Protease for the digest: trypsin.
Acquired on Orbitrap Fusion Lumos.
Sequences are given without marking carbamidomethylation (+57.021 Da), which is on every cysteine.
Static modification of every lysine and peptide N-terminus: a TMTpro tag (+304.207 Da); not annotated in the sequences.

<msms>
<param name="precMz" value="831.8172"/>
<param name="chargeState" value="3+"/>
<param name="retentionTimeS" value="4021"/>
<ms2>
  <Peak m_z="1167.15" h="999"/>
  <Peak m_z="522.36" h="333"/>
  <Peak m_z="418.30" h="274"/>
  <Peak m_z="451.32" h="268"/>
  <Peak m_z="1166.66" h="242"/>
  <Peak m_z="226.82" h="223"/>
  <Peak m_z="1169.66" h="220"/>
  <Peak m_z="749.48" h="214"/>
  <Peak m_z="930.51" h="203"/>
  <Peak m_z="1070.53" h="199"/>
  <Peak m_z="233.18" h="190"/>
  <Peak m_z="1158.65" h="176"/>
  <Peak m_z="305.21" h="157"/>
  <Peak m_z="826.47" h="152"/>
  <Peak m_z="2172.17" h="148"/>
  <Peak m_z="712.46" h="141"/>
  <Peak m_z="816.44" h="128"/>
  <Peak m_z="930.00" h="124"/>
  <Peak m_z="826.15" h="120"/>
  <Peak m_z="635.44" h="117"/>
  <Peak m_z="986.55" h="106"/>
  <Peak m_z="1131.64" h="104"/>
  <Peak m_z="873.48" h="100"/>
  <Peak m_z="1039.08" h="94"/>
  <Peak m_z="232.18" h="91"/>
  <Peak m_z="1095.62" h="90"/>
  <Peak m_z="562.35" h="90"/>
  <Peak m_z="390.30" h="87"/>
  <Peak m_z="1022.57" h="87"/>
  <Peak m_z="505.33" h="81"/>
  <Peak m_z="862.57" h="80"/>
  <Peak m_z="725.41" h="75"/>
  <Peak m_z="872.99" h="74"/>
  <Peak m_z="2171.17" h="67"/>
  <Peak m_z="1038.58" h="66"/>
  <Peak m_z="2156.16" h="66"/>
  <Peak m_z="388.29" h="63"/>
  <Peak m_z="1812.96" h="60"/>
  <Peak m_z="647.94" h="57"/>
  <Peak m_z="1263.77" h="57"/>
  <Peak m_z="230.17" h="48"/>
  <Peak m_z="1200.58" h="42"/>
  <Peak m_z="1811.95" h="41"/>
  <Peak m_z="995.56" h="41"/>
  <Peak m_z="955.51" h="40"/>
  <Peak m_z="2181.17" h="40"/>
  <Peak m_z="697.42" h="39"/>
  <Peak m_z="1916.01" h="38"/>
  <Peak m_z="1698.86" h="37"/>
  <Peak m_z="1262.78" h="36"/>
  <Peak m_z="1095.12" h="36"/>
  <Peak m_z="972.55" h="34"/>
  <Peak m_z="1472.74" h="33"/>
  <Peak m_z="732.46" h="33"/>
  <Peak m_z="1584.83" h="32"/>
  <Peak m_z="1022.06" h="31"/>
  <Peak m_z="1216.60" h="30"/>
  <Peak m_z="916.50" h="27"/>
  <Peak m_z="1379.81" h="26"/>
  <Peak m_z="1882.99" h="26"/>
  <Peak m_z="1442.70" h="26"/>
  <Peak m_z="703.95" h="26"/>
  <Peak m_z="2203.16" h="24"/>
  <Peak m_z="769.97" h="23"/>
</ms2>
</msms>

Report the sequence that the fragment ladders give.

From precursor m/z 831.8172 and charge 3+, the neutral mass comes to 2492.430 Da.

With water plus a proton (19.018) as the starting point, the y ladder from the C-terminus reads:
y1 451.32: +432.30 = K(+304.21)
y2 522.36: +71.04 = A
y3 635.44: +113.08 = L/I
y4 749.48: +114.04 = N
y5 862.57: +113.09 = L/I
From the final y ion to the whole peptide (MH+): 1630.87 = an unread stretch

b series, read from the N-terminus, beginning at a proton (1.007):
b1 418.30: +417.29 = L/I with the terminal +304.21
b2 505.33: +87.03 = S
b3 562.35: +57.02 = G
b4 725.41: +163.06 = Y
b5 826.47: +101.06 = T
b6 955.51: +129.04 = E
b7 1070.53: +115.02 = D

Between the cleavages of b 1070.53 and y 862.57, by the precursor mass: 561.34 = maybe E + K(+304.21); order not shown

Putting the steps together: LSGYTED[561.34 Da]LNLAK. This is not a full sequence. Mass does not tell L from I, so L stands for either.

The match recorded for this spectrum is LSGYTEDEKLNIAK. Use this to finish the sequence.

561.34: EK[+304.2071], 561.345 by calculation
Total: 2492.431 Da calculated, 2492.430 Da from the precursor.

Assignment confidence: 99%
Annotation: 305.21 is whole tag, 390.30 is a_1, 418.30 is b_1, 451.32 is y_1, 505.33 is b_2, 522.36 is y_2, 562.35 is b_3, 635.44 is y_3, 647.94 is y_6^2, 697.42 is a_4, 703.95 is y_7-17^2, 712.46 is y_7^2, 725.41 is b_4, 732.46 is y_4-17, 749.48 is y_4, 769.97 is y_8^2, 816.44 is b_9^2, 826.15 is prec-17^3, 826.47 is b_5, 862.57 is y_5, 872.99 is b_10^2, 873.48 is b_10^2 M+1, 930.00 is b_11^2, 930.51 is b_11^2 M+1, 955.51 is b_6, 986.55 is b_12^2, 1022.06 is b_13^2, 1038.58 is y_13^2, 1039.08 is y_13^2 M+1, 1070.53 is b_7